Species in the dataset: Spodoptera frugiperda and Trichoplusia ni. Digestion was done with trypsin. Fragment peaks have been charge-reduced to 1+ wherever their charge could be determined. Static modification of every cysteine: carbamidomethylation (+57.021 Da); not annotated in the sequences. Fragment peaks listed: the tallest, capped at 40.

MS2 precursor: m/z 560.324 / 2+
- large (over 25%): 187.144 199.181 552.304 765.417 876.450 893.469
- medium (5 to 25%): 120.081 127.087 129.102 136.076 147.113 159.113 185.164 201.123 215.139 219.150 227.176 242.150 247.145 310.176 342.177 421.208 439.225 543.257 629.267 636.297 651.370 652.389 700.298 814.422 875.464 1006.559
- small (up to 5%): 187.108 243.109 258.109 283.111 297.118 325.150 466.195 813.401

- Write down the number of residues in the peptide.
  Number of residues: 9.

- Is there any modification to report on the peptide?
  No, none to report.

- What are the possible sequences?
  IIQNVLEYK, 99%

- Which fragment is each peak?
  129.102 -> y1-H2O; 136.076 -> imm(Y); 147.113 -> y1; 199.181 -> a2; 227.176 -> b2; 242.150 -> internal IQ; 243.109 -> internal QN; 310.176 -> y2; 342.177 -> internal QNV; 421.208 -> y3-H2O; 439.225 -> y3; 552.304 -> y4; 651.370 -> y5; 765.417 -> y6; 875.464 -> y7-H2O; 876.450 -> y7-NH3; 893.469 -> y7; 1006.559 -> y8

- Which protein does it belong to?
  Uncharacterized protein LOC113493354 isoform X1 (LOC113493354, A0A7E5VFM0, Trichoplusia ni), residues 268 to 276; number of other genes with the same peptide: 1.

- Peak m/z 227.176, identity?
  The m/z 227.176 peak is b2, meaning the first 2 residues (II), charge 1+.